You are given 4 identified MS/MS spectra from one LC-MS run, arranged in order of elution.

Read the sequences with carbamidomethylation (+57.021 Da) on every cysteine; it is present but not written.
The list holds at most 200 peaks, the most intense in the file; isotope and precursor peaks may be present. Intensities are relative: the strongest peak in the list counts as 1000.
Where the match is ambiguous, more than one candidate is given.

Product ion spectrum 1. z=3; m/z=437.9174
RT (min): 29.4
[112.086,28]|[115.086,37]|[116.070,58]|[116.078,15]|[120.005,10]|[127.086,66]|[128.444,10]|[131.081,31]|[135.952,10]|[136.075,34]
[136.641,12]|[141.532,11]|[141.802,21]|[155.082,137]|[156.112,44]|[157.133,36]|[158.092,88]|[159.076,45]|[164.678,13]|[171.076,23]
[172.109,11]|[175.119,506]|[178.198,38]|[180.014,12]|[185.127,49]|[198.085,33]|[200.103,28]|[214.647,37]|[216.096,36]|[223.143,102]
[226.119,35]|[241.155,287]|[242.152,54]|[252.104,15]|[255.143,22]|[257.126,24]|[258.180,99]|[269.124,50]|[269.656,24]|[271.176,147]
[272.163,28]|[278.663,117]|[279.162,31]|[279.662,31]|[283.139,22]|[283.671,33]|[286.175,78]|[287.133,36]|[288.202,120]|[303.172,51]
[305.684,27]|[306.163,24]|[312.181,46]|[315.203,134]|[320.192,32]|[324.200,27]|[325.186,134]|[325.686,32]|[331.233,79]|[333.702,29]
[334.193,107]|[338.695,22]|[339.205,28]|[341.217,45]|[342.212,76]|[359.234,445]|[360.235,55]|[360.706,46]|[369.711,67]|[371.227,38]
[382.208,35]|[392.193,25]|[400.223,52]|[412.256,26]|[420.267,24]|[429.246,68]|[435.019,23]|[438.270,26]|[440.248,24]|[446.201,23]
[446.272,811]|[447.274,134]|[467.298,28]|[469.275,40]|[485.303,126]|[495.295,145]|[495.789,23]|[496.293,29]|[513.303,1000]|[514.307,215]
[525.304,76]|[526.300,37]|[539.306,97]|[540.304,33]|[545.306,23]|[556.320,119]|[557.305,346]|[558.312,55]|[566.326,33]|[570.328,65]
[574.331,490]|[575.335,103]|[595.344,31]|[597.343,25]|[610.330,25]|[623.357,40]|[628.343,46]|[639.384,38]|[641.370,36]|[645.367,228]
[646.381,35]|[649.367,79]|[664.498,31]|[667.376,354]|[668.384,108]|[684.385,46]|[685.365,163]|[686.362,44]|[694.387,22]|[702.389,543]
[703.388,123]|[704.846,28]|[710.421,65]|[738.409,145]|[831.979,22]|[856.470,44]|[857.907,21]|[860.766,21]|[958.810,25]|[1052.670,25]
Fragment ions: y1 (175.12) | y2 (288.20) | y4 (446.27) | y5 (574.33) | y6 (645.37) | y7 (702.39) | y8 2+ (400.22) | y9 (856.47) | b2 (258.18) | b3 (359.23) | b5 (513.30) | b6 2+ (305.68) | b7 (667.38) | b7 2+ (334.19) | b8 (738.41) | b8 2+ (369.71) | y1-NH3 (158.09) | y2-NH3 (271.18) | y3-NH3 (342.21) | y4-NH3 (429.25) | y5-H2O (556.32) | y5-NH3 (557.31) | y5-H2O 2+ (278.66) | y6-NH3 (628.34) | y7-H2O (684.39) | y7-NH3 (685.37) | y12-NH3 2+ (597.34) | b2-NH3 (241.16) | b3-H2O (341.22) | b5-H2O (495.30) | b7-H2O (649.37) | b7-H2O 2+ (325.19) | b8-H2O 2+ (360.71) | a3 (331.23) | a7 (639.38) | a8 (710.42) | internal-PG-CO (127.09) | internal-SA-CO (131.08) | internal-PG (155.08) | internal-AL-CO (157.13) | internal-SA (159.08) | internal-AQ-CO (172.11) | internal-AL (185.13) | internal-QS-H2O (198.09) | internal-AQ (200.10) | internal-QS (216.10) | internal-PGA (226.12) | internal-GAQ (257.13) | internal-AQS-H2O (269.12) | internal-SAL (272.16) | internal-GPGA (283.14) | internal-AQS (287.13) | internal-K[+28.0313]TPG (412.26) | immonium R-NH3 (112.09) | y5-H2O 2+ 13C (279.16) | b7-H2O 2+ 13C (325.69) | b3 13C (360.24) | y4 13C (447.27) | b5-H2O 13C (496.29) | b5 13C (514.31) | y5-NH3 13C (558.31) | y5 13C (575.34) | b7 13C (668.38) | y7-NH3 13C (686.36) | y7 13C (703.39)
Best candidate: TK[+28.0313]TPGPGAQSALR
Estimated probability: 85%

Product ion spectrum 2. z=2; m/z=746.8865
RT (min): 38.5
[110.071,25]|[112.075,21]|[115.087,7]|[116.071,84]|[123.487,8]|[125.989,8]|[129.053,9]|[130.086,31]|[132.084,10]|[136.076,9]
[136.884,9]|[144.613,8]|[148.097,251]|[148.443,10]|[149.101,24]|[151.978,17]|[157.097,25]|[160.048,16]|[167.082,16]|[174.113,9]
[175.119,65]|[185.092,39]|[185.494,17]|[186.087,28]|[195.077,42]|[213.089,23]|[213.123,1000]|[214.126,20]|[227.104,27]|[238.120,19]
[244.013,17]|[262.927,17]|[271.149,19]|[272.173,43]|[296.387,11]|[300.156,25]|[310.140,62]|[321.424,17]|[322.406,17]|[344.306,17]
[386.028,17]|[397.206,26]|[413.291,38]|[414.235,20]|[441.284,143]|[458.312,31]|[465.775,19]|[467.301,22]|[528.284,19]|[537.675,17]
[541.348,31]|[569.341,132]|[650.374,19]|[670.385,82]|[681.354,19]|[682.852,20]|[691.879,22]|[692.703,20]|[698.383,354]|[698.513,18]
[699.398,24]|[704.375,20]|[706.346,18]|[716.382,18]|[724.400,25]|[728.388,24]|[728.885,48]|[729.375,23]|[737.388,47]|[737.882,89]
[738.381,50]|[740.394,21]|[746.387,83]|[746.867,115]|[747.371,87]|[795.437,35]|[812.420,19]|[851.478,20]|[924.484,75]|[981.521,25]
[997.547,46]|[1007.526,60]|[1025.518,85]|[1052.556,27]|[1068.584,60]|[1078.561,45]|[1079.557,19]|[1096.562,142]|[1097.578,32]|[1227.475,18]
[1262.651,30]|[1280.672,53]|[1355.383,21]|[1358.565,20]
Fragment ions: y1 (116.07) | y2 (213.12) | y3 (300.16) | y4 (397.21) | b2 (186.09) | b4 (441.28) | b5 (569.34) | b6 (698.38) | b7 (795.44) | b8 (924.48) | b9 (1025.52) | b10 (1096.56) | b6-NH3 (681.35) | b10-H2O (1078.56) | a5 (541.35) | a6 (670.39) | prec-H2O 2+ (737.88) | internal-PS-CO (157.10) | internal-PS-H2O (167.08) | internal-PS (185.09) | internal-EP (227.10) | internal-K[+28.0313]QE (414.24) | y2 13C (214.13) | prec-H2O 2+ 13C (738.38) | b10-H2O 13C (1079.56)
Best candidate: GQVK[+28.0313]QEPETAPSPP
Estimated probability: 85%

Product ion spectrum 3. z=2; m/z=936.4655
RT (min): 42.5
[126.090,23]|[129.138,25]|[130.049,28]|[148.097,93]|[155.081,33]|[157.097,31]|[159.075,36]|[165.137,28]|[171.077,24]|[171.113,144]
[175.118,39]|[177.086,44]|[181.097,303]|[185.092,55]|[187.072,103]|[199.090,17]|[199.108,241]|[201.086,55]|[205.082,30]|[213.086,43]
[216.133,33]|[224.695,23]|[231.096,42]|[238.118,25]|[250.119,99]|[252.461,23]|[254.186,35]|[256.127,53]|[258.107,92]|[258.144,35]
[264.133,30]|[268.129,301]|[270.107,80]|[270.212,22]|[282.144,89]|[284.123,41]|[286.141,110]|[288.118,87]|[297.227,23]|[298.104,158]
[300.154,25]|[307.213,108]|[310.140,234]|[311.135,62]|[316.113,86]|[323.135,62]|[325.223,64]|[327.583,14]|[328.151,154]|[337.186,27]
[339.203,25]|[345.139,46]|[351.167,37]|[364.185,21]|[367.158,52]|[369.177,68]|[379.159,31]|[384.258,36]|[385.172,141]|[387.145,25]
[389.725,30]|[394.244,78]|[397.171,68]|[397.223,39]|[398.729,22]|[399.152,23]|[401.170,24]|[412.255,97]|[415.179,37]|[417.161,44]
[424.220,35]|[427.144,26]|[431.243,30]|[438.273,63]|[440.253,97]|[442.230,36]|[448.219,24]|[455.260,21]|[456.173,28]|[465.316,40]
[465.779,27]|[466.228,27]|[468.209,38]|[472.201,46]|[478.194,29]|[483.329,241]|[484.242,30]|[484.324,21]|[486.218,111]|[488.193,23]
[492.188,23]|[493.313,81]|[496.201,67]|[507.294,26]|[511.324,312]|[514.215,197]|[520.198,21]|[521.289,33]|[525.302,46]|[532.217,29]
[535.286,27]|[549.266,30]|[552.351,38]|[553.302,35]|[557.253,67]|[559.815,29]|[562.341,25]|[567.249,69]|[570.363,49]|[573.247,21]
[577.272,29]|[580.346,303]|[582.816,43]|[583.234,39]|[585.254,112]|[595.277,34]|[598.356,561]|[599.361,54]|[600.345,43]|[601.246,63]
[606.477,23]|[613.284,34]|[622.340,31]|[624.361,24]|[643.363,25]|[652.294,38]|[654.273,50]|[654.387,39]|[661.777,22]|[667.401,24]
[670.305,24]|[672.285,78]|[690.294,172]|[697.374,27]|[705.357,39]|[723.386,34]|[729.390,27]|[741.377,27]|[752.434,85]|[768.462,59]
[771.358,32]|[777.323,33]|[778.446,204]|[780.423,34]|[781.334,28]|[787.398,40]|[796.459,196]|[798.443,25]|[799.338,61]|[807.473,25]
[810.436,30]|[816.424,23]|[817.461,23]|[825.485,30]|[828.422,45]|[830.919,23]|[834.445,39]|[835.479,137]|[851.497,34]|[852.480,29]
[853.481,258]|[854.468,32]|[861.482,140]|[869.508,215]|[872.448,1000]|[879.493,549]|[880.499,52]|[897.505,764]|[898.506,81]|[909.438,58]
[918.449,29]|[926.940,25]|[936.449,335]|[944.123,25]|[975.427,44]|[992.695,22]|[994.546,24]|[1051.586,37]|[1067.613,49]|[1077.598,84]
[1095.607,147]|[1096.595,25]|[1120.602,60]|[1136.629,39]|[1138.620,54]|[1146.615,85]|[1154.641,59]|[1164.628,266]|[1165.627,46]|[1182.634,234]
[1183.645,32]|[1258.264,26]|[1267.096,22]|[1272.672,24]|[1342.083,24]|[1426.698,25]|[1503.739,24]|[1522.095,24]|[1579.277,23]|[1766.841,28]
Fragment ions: y2 (177.09) | y7 (690.29) | y8 (777.32) | y10 (975.43) | b2 (254.19) | b3 (325.22) | b4 (412.26) | b5 (511.32) | b6 (598.36) | b8 (796.46) | b9 (897.51) | b11 (1095.61) | b12 (1182.63) | y2-H2O (159.08) | y3-H2O (288.12) | y4-H2O (345.14) | y7-H2O (672.29) | b3-H2O (307.21) | b4-H2O (394.24) | b5-H2O (493.31) | b6-H2O (580.35) | b8-H2O (778.45) | b9-H2O (879.49) | b9-H2O 2+ (440.25) | b11-H2O (1077.60) | b12-H2O (1164.63) | b12-H2O 2+ (582.82) | a1 (129.14) | a3 (297.23) | a4 (384.26) | a5 (483.33) | a6 (570.36) | a8 (768.46) | a9 (869.51) | a11 (1067.61) | a12 (1154.64) | internal-PAS-H2O (238.12) | internal-PAS (256.13) | internal-GEA (258.11) | internal-ASV (258.14) | internal-SPT-H2O (268.13) | internal-PTT-H2O (282.14) | internal-SPT (286.14) | internal-EGE-H2O (298.10) | internal-PTT (300.15) | internal-PTE-H2O (310.14) | internal-EGE (316.11) | internal-PTE (328.15) | internal-PTEG (385.17) | internal-SPTE (415.18) | internal-TEGE (417.16) | internal-PASVS (442.23) | internal-PTSPT (484.24) | internal-PTEGE (514.22) | internal-PTEGEA (585.25) | internal-PTSPTE (613.28) | b6 13C (599.36) | b9-H2O 13C (880.50) | b9 13C (898.51) | b12-H2O 13C (1165.63) | b12 13C (1183.65)
Best candidate: K[+28.0313]PASVSPTTPTSPTEGEAS
Estimated probability: 85%

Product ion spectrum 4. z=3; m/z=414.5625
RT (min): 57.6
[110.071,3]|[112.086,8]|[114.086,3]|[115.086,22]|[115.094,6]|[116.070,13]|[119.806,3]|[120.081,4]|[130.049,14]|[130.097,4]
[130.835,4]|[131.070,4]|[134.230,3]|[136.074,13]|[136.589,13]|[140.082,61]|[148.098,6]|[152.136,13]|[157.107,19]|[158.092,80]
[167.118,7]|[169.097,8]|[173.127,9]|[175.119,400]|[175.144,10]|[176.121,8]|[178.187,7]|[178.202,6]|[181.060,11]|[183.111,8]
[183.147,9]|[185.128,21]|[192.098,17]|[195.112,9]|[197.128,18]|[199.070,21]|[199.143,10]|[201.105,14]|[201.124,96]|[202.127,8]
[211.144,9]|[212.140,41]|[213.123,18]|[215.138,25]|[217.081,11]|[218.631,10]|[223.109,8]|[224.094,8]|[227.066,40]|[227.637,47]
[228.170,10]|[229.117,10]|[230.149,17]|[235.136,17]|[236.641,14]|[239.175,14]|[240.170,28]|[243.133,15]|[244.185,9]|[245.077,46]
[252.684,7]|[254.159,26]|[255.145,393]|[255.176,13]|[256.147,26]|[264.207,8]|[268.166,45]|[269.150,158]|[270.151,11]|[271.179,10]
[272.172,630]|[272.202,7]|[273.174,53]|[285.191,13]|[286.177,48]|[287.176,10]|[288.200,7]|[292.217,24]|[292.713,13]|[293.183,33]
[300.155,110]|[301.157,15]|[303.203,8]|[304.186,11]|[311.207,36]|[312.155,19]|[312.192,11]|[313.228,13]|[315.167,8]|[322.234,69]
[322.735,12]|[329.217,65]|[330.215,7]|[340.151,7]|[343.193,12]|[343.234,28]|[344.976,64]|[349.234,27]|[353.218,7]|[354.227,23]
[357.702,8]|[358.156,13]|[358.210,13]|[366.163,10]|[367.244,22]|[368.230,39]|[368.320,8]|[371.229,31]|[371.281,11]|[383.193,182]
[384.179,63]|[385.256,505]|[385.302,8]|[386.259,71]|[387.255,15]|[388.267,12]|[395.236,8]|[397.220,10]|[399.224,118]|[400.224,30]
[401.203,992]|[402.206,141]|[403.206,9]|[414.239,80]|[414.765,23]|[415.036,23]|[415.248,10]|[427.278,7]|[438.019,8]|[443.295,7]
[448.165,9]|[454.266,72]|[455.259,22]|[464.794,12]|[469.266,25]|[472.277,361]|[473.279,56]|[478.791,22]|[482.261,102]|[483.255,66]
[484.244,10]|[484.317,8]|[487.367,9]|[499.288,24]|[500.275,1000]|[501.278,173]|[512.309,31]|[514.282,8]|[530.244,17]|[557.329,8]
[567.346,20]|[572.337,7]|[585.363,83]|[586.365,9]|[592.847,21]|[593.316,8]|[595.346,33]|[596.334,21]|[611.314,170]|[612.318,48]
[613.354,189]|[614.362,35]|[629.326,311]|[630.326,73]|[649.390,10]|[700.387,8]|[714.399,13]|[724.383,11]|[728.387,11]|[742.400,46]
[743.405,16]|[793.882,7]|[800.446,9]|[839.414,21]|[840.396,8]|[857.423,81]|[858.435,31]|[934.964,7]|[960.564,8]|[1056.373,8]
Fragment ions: y1 (175.12) | y2 (272.17) | y2 2+ (136.59) | y3 (385.26) | y5 (629.33) | y5 2+ (315.17) | b2 (286.18) | b3 (401.20) | b3 2+ (201.11) | b4 (500.28) | b5 (613.35) | b6 (742.40) | b7 (857.42) | y1-H2O (157.11) | y1-NH3 (158.09) | y2-H2O (254.16) | y2-NH3 (255.15) | y3-H2O (367.24) | y3-NH3 (368.23) | y4-NH3 (483.26) | y5-H2O (611.31) | b2-H2O (268.17) | b2-NH3 (269.15) | b3-H2O (383.19) | b3-NH3 (384.18) | b3-H2O 2+ (192.10) | b4-H2O (482.26) | b5-H2O (595.35) | b5-NH3 (596.33) | b6-H2O (724.38) | b7-H2O (839.41) | b7-NH3 (840.40) | a4 (472.28) | a5 (585.36) | a6 (714.40) | internal-IP-CO (183.15) | internal-DI-CO (201.12) | internal-IP (211.14) | internal-LE-CO (215.14) | internal-ED-CO (217.08) | internal-ED-H2O (227.07) | internal-DI (229.12) | internal-LE (243.13) | internal-ED (245.08) | internal-K[+28.0313]DV (371.23) | immonium R-NH3 (112.09) | y1 13C (176.12) | internal-DI-CO 13C (202.13) | y2-NH3 13C (256.15) | b2-NH3 13C (270.15) | y2 13C (273.17) | y3 13C (386.26) | b3 13C (402.21) | b3 13C2 (403.21) | a4 13C (473.28) | b4 13C (501.28) | a5 13C (586.37) | y5-H2O 13C (612.32) | b5 13C (614.36) | y5 13C (630.33) | b6 13C (743.41)
Best candidate: EK[+28.0313]DVLEDIPR
Estimated probability: 90%

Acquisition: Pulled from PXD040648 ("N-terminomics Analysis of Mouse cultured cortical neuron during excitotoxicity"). The origin of the sample is Mus musculus. The sample: strain: C57BL/6; material: primary cortical neurons (embryonic, 7 days in vitro); medium: neurobasal medium with B27; extract: N-terminal peptide enrichment (TAILS); fraction: fraction 1. Proteolytic enzyme: trypsin. The spectra come from LTQ Orbitrap, and fragmentation was by HCD.